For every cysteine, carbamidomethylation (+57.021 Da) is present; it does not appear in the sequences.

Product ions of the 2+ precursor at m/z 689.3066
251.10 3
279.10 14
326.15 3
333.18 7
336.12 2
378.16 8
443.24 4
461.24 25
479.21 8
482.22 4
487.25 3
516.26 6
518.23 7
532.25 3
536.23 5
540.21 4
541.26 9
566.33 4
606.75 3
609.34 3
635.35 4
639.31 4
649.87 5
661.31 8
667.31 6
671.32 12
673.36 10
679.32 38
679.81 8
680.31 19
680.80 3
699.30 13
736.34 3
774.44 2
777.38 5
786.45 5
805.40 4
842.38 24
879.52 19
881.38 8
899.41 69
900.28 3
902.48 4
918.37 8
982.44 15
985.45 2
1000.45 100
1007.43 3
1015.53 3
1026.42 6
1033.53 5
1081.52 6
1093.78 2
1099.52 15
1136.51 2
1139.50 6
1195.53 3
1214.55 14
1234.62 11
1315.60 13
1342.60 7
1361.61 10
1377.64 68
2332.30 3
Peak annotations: 1000.45 -> y8, 899.41 -> y7, 679.32 -> y5, 461.24 -> y4, 842.38 -> y6, 680.31 -> precursor-H2O++, 982.44 -> y8-H2O, 1099.52 -> y9, 279.10 -> b2, 1214.55 -> y10, 699.30 -> b6, 541.26 -> y9-H2O++, 479.21 -> b4, 661.31 -> y5-H2O, 881.38 -> y7-H2O, 378.16 -> b3, 518.23 -> b5-H2O, 1081.52 -> y9-H2O, 536.23 -> b5, 540.21 -> internal TGYW(diox), 443.24 -> y4-H2O, 251.10 -> a2, 680.80 -> precursor-NH3++
Top candidate: YDVTGYW(diox)QSAR (probable)
Modified residues: dioxidation on W7 | Intensity explained: 60% | Backbone bonds with an ion: 7 of 10 | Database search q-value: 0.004 | Measured neutral mass: 1376.599 Da | Order not shown by the fragments: Q8-R11

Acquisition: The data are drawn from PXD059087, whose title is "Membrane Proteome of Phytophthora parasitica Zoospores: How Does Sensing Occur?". Sample from Phytophthora nicotianae. Conditions of this sample: material: zoospore flagella membrane fraction; time: zoospore stage; medium: V8 liquid medium, then 2% water agar for 7 days, zoospores released in water; extract: membrane-enriched (Mem-PER), SDS-PAGE gel band in-gel tryptic digest. Enzyme used for proteolysis: trypsin. Mass spectrometer used: timsTOF Pro.